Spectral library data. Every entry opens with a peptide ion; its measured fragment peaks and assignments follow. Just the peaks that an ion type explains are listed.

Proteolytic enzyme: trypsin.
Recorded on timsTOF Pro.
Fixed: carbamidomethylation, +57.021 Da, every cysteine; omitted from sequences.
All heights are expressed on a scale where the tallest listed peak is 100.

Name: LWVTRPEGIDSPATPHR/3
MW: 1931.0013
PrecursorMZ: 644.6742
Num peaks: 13
272.175 4 a_2
510.273 6 y_4
581.320 5 y_5
678.365 24 y_6
716.871 4 y_13²⁺
765.392 33 y_7
879.448 6 b_16²⁺
880.427 5 y_8
939.501 5 b_8
1167.613 7 b_10
1614.819 13 y_15-H2O
1632.840 100 y_15
1818.916 45 y_16
Match probability: 0.99

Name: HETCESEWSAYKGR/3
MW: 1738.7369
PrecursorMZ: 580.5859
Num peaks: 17
343.208 5 y_3-NH3
360.234 19 y_3
500.190 9 a_4
523.295 37 y_4
528.188 16 b_4
594.332 35 y_5
657.228 22 b_5
681.365 100 y_6
726.246 14 b_6-H2O
737.331 10 y_12²⁺
744.260 29 b_6
845.304 5 a_7
855.294 23 b_7-H2O
867.448 36 y_7
873.299 18 b_7
996.488 4 y_8
1083.515 5 y_9
Match probability: 0.99

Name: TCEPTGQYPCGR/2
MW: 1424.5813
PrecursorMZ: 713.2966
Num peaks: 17
262.084 5 b_2
373.118 3 b_3-H2O
391.123 4 b_3
472.197 4 y_4-NH3
489.219 28 y_4
652.284 25 y_5
653.767 3 y_11-H2O²⁺
780.349 7 y_6
820.344 2 y_7-NH3
837.367 15 y_7
937.374 6 b_8
938.417 9 y_8
1017.450 3 y_9-H2O
1035.465 100 y_9
1146.494 5 y_10-H2O
1164.502 19 y_10
1425.580 18 parent
Match probability: 0.99